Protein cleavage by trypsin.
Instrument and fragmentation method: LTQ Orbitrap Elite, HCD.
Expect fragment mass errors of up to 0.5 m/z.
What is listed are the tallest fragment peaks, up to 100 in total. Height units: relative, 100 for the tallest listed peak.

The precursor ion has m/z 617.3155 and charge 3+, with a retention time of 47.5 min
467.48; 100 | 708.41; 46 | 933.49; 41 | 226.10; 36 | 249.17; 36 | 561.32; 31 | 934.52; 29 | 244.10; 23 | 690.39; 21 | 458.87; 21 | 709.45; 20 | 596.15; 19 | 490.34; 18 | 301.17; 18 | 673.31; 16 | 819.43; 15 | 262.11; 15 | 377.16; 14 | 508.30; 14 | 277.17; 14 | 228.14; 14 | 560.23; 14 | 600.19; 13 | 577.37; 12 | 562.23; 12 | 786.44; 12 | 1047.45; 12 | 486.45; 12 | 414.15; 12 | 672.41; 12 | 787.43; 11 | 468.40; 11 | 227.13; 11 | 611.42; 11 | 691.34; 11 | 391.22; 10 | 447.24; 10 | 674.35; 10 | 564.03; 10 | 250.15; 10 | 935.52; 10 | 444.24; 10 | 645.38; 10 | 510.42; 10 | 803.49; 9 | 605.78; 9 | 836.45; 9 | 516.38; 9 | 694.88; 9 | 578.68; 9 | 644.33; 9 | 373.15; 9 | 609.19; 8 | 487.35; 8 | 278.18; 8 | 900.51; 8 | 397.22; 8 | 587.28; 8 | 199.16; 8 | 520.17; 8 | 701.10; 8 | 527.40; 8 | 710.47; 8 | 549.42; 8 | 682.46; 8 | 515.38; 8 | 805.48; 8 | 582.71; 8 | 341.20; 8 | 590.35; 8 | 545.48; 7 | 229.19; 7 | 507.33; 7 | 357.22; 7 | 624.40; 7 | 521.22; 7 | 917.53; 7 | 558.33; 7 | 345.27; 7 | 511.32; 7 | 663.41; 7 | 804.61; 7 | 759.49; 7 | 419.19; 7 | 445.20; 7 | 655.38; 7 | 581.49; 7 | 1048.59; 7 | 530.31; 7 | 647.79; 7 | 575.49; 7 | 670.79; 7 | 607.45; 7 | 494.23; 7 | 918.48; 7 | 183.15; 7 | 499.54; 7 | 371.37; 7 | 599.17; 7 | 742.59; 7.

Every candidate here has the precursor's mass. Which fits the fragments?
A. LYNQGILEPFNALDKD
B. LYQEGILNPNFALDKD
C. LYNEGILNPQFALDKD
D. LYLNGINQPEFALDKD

Answer C: LYNEGILNPQFALDKD. Matched b and y fragment ions: 9 for A, 7 for B, 18 for C and 12 for D.

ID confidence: near certain
Fragment ions: 249.17 is a2, 262.11 is y2, 277.17 is b2, 377.16 is y3, 391.22 is b3, 467.48 is y8 2+, 490.34 is y4, 520.17 is b4, 560.23 is b5-NH3, 561.32 is y5, 562.23 is y5 isotope, 577.37 is b5, 611.42 is precursor-H2O 3+, 645.38 is b11 2+, 673.31 is b6-NH3, 690.39 is b6, 708.41 is y6, 709.45 is y6 isotope, 803.49 is b7, 819.43 is y7-NH3, 836.45 is y7, 917.53 is b8, 933.49 is y8, 934.52 is y8 isotope, 1047.45 is y9, 1048.59 is y9 isotope